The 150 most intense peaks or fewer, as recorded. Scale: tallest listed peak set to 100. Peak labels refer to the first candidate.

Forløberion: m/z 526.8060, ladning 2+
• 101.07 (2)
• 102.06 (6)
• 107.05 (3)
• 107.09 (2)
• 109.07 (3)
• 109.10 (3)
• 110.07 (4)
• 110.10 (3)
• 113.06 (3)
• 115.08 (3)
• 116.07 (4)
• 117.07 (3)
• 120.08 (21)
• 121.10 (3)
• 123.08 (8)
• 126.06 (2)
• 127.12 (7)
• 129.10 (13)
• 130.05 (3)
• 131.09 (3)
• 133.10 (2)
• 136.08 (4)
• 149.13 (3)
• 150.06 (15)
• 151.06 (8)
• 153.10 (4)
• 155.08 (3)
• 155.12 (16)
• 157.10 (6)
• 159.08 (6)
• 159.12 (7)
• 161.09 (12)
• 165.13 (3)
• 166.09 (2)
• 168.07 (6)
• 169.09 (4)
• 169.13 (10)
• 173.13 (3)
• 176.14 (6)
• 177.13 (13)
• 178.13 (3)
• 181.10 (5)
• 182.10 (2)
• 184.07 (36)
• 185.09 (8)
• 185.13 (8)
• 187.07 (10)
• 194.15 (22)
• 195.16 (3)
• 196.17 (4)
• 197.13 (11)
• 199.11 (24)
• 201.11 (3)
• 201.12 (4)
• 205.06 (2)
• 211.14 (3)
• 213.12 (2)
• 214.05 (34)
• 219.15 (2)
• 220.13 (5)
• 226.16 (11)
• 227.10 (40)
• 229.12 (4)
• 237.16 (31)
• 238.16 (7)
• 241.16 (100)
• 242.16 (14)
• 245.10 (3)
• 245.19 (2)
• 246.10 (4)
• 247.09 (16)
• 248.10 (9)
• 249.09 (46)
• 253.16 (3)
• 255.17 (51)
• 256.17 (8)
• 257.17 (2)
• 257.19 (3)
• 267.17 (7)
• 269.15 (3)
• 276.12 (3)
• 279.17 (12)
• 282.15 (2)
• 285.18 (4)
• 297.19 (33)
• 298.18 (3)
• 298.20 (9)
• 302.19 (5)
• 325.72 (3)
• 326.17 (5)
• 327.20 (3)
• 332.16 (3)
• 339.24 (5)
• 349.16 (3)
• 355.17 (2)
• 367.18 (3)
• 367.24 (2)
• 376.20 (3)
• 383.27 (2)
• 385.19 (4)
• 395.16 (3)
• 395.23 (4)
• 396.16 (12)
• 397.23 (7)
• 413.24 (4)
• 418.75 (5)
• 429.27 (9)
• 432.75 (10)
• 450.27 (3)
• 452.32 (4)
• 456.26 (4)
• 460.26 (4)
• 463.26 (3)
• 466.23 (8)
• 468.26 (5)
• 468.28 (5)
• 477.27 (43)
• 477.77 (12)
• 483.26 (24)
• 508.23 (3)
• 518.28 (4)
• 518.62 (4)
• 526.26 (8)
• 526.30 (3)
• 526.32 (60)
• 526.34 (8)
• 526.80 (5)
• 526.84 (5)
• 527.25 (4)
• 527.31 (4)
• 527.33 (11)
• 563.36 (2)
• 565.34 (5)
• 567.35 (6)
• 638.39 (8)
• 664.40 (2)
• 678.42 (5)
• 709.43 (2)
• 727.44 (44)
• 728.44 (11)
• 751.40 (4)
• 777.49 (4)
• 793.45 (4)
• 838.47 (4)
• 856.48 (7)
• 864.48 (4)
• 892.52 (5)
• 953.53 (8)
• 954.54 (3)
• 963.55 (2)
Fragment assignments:
ion	m/z
y2	161.09
y3	276.12
y7	727.44
y8	856.48
y9	953.53
y9^2	477.27
b2	197.13
b3	326.17
b6	664.40
b7	777.49
b8	892.52
b9	963.55
y7-H2O	709.43
y8-H2O	838.47
y9-H2O^2	468.26
a2	169.13
a3	298.18
parent^2	526.80
immonium E	102.06
y9^2 iso1	477.77
parent^2 iso1	527.31
y7 iso1	728.44
y9 iso1	954.54
First choice: VPEPKIIDAA (near certain, 99%)
Elemental formula: C48H81N11O15; Precursor error: +5.8 ppm; Matched intensity: 16%; Species: Mus musculus; Order not shown by the fragments: P4-I6

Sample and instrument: Sample species: Mus musculus. Sample details: material: brain; strain: C57BL/KS; genotype: Lepr db/+; health: lean control; time: age 15 weeks. Sample preparation did not include digestion with a protease. Precursors were fragmented using HCD.